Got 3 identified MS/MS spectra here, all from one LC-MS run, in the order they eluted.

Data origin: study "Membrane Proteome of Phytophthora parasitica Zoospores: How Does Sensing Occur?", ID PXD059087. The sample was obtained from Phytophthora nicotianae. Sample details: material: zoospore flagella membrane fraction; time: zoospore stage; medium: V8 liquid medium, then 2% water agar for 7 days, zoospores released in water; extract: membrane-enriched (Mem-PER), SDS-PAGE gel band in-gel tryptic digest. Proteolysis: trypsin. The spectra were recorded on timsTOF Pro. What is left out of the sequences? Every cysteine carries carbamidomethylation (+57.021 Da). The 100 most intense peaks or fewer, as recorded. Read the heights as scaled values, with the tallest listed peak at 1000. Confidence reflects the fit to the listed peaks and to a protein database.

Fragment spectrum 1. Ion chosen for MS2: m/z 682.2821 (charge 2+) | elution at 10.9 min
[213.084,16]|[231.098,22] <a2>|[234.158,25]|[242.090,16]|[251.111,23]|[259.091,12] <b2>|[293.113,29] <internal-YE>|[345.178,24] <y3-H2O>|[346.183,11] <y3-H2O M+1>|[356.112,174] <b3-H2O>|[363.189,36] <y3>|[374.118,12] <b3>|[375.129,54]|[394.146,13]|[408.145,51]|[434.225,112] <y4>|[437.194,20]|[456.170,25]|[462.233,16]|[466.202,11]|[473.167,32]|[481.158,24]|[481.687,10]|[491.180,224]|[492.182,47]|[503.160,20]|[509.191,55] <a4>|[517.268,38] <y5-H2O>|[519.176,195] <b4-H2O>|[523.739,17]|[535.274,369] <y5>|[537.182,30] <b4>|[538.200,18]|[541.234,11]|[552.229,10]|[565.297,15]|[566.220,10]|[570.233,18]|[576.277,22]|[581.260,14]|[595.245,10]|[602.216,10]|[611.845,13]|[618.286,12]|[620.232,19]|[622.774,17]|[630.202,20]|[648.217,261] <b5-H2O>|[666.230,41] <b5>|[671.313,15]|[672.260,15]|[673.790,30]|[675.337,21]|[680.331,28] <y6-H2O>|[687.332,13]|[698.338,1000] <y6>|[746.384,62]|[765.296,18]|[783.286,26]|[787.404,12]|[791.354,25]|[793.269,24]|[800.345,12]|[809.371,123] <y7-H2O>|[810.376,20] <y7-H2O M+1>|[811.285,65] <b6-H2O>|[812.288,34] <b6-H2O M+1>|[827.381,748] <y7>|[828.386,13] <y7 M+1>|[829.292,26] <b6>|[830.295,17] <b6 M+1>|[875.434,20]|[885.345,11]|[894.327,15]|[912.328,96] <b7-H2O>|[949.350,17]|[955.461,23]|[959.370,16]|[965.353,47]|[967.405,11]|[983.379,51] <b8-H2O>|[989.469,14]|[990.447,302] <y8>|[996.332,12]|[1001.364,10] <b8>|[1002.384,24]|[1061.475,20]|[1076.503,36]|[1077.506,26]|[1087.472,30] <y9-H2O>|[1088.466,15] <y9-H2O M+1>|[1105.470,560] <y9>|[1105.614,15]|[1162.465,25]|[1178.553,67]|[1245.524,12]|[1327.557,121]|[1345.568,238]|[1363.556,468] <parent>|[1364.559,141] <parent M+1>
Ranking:
* EEDYEYTAESK	99%
Precursor error: +2.4 ppm

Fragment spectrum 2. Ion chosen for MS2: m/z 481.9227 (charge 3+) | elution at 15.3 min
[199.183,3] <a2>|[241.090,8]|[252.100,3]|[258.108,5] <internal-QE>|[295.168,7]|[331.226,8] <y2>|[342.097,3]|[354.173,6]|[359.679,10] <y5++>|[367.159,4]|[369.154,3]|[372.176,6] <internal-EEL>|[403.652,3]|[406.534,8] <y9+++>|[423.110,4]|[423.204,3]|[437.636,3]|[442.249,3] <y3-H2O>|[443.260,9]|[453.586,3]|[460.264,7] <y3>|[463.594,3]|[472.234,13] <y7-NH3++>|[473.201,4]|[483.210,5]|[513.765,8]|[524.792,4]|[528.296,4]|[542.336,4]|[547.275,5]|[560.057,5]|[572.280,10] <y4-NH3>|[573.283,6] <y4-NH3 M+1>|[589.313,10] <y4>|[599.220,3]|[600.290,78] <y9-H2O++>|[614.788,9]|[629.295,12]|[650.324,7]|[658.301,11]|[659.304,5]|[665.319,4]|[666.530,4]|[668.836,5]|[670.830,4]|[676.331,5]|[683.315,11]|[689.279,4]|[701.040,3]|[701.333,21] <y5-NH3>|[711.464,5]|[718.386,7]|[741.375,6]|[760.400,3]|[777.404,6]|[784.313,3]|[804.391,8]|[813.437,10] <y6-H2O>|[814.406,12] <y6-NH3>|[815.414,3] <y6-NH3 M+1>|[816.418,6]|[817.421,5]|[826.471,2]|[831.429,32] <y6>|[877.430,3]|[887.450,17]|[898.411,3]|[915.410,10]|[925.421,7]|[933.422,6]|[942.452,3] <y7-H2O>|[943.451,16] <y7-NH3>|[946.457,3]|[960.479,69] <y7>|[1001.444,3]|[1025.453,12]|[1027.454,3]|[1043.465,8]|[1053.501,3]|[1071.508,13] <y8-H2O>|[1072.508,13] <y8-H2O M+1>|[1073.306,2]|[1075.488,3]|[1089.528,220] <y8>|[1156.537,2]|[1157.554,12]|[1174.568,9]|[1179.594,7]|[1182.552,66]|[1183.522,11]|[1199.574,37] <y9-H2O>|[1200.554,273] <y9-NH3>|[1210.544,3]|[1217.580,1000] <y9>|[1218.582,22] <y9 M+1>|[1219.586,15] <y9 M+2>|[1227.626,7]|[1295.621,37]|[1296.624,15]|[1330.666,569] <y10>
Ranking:
* LLQEELEEERR	99%
Precursor error: +6.7 ppm

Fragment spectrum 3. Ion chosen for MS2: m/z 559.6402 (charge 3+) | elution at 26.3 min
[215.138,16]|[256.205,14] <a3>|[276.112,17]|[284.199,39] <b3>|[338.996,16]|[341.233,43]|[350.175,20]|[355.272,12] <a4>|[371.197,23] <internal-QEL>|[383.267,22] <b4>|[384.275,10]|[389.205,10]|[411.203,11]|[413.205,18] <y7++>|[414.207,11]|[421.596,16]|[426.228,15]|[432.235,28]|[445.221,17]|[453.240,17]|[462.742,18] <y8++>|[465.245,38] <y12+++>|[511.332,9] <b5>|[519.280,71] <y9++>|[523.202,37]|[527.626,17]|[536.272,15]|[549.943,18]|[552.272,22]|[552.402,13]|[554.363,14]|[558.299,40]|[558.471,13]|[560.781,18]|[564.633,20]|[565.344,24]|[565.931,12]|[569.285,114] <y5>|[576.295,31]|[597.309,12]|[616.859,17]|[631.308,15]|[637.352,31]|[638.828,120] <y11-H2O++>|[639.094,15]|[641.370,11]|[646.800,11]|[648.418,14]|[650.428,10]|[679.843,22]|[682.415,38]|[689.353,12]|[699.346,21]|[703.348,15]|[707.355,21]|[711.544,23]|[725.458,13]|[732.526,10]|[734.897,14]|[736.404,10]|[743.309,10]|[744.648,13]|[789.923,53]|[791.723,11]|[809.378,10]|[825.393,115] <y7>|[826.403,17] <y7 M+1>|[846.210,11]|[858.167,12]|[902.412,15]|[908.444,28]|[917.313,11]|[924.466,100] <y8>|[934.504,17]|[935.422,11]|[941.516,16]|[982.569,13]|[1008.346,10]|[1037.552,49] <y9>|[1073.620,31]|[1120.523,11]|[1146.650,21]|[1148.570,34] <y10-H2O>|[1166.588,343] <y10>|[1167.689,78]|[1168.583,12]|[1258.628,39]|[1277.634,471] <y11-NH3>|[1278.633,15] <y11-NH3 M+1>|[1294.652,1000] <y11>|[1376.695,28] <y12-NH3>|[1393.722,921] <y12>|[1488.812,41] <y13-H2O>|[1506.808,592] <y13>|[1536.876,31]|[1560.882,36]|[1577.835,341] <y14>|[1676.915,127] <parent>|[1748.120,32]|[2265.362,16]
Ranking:
* VALVQELVQQHAGER	99%
Precursor error: -1.1 ppm